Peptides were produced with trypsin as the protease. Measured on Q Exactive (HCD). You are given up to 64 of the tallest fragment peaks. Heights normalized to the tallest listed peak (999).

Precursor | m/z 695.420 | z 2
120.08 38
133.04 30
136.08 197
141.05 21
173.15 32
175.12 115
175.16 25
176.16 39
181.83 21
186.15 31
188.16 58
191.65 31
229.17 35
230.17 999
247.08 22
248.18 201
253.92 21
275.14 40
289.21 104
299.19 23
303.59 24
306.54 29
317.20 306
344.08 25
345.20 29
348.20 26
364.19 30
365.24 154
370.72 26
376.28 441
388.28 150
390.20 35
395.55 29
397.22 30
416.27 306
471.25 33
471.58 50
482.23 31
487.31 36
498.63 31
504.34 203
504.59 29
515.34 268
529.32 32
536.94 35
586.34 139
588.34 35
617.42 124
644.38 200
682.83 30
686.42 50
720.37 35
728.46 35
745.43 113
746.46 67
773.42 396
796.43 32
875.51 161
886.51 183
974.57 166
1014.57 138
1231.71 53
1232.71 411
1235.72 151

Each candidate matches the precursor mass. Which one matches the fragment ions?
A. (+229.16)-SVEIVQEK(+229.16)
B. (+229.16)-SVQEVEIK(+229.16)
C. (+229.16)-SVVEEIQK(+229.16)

(+229.16)-SVVEEIQK(+229.16), choice C.

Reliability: confident, 99%
Interpreted peaks: 230.17 = tag ion, 289.21 = a_1, 317.20 = b_1, 376.28 = y_1, 388.28 = a_2, 416.27 = b_2, 471.25 = internal VEEI, 487.31 = y_2-NH3, 504.34 = y_2, 515.34 = b_3, 617.42 = y_3, 644.38 = b_4, 686.42 = precursor-H2O++, 728.46 = y_4-H2O, 745.43 = a_5, 746.46 = y_4, 773.42 = b_5, 875.51 = y_5, 886.51 = b_6, 974.57 = y_6, 1014.57 = b_7